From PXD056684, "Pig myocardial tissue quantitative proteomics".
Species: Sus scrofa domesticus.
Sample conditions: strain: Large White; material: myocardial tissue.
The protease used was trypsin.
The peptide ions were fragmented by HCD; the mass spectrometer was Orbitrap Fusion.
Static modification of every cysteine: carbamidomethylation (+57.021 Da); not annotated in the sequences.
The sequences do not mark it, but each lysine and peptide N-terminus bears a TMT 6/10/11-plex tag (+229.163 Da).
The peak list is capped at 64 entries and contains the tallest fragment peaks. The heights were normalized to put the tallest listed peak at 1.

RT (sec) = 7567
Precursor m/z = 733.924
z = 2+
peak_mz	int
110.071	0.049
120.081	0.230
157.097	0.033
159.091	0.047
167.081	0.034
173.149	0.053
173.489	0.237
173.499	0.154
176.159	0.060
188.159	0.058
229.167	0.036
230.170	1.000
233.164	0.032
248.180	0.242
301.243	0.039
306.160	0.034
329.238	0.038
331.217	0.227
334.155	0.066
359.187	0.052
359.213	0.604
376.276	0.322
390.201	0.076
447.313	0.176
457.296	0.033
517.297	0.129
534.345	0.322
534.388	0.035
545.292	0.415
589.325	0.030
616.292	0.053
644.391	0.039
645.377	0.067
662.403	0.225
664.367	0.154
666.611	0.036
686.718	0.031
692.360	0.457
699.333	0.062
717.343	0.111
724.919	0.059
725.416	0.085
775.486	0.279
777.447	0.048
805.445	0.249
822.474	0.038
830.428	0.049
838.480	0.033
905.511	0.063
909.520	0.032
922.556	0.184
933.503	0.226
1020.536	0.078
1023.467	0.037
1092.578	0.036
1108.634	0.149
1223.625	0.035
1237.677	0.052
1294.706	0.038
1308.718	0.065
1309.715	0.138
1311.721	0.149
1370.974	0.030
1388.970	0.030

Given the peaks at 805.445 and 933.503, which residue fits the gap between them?
The two peaks differ by 128.058; this matches glutamine (Q), residue mass 128.059.

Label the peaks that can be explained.
y1 +K at 376.28, y2 +A at 447.31, y3 +S at 534.35, y4 +Q at 662.40, y5 +L at 775.49, y6 +F at 922.56, y7 +W at 1108.63, b1 +E at 359.21, b2 +W at 545.29, b3 +F at 692.36, b4 +L at 805.45, b5 +Q at 933.50, b6 +S at 1020.54, y4-18 at 644.39, y4-17 at 645.38, a1 at 331.22, a2 at 517.30, a3 at 664.37, a4 at 777.45, a5 at 905.51, precursor-18(2+) at 724.92, precursor-17(2+) at 725.42, int(WF-28) at 306.16, int(WF) at 334.16, imm F at 120.08, imm W at 159.09, tag ion at 230.17

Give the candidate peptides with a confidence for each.
EWFLQSAK, almost certain

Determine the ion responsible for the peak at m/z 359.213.
m/z 359.213 corresponds to b1, i.e. the first residue (E), charge 1+.

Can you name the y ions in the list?
y1, y2, y3, y4, y5, y6 and y7.

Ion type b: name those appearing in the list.
b1, b2, b3, b4, b5 and b6.

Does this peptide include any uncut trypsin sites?
No missed cleavages.